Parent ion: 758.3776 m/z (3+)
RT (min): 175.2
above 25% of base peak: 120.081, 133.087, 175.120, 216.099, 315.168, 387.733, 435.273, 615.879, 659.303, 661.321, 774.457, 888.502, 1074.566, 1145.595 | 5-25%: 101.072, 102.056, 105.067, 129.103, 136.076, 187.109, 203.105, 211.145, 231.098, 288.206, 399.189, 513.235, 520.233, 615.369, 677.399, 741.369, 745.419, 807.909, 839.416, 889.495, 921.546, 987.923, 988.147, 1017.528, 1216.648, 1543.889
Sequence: SQVSEQPATEAAGENPLEFLR
Confidence: 0.99
PTMs: none
Formula: C97H153N27O36
Monoisotopic mass: 2272.0972 Da
Explained intensity: 71%
Bond coverage: 13 of 20
Protein match: UV excision repair protein RAD23 homolog A (RAD23A, P54725)
Protein positions: 216-236
Protein's organism: Homo sapiens
Order not fixed by the main ion series: S1-Q2, S4-Q6, P7-E10, L17-E18
Peak identities:
101.072: imm. Q
102.056: imm. E
120.081: imm. F
175.120: y1
187.109: int. VS
203.105: int. TE-28
211.145: int. PL
216.099: b2
231.098: int. TE
288.206: y2
315.168: b3
387.733: y6^2
399.189: int. PATE
435.273: y3
513.235: b5-18
659.303: b6
677.399: y5
774.457: y6
807.909: y15^2
888.502: y7
1017.528: y8
1074.566: y9
1145.595: y10
1216.648: y11

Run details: The sample is from Homo sapiens. Conditions of this sample: method: Q Exactive, LC-MS/MS. Which fragmentation method? HCD.